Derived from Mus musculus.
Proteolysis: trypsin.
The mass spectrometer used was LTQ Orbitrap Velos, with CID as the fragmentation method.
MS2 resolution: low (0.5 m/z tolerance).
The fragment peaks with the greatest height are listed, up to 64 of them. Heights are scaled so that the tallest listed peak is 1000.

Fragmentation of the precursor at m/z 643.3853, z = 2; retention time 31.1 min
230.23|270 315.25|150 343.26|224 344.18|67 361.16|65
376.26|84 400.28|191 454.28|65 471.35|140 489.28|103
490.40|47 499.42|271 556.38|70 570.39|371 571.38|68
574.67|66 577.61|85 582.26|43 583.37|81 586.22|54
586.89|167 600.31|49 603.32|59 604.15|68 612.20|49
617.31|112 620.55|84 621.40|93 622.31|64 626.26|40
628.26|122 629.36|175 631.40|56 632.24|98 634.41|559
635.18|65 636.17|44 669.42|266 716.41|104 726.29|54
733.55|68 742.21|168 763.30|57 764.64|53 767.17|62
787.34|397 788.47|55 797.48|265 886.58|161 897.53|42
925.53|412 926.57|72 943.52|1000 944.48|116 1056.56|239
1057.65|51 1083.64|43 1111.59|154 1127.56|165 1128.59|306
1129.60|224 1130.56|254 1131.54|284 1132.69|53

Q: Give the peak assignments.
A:
315.25  a1+
343.26  b1+
361.16  y2+
400.28  b2+
471.35  a3+
489.28  y3+
499.42  b3+
570.39  b4+
571.38  b4+ M+1
600.31  y4-NH3+
617.31  y4+
634.41  parent-H2O++
669.42  b5+
716.41  y5+
787.34  y6+
788.47  y6+ M+1
797.48  b6+
886.58  y7+
897.53  a7+
925.53  b7+
943.52  y8+
944.48  y8+ M+1
1083.64  a8+
1111.59  b8+

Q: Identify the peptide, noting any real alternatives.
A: [+229.1629]-IGVAVQQWR (0.99)